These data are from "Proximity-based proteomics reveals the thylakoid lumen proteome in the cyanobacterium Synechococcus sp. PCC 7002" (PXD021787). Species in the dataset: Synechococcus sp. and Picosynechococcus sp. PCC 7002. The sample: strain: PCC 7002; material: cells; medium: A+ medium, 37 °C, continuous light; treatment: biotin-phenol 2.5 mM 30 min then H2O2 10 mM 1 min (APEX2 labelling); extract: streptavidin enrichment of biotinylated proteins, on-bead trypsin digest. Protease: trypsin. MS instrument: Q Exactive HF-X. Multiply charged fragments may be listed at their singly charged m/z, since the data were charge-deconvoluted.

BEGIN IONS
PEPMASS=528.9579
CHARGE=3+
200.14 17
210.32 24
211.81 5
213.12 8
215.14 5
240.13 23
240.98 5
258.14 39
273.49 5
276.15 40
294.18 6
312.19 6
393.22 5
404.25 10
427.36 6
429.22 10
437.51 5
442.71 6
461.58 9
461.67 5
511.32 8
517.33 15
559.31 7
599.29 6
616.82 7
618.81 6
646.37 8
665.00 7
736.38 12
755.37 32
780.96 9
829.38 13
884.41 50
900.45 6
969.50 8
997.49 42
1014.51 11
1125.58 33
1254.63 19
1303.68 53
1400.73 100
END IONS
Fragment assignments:
1400.73 y12
1303.68 y11
276.15 y2
258.14 y2-H2O
240.13 APA internal
517.33 y4
736.38 y13++
404.25 y3
646.37 y5
559.31 y9++
616.82 y10++
Possible sequences:
  IAPADRLSDELKEK: 99%
Mods: none; Mass error: -0.0 ppm; Intensity explained: 45%; Bonds covered: 9 of 13; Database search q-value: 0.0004; Source protein: Cytochrome f (petA, P26293); Position in protein: 124-137; Residues whose order the peaks leave open: R6-D9, E13-K14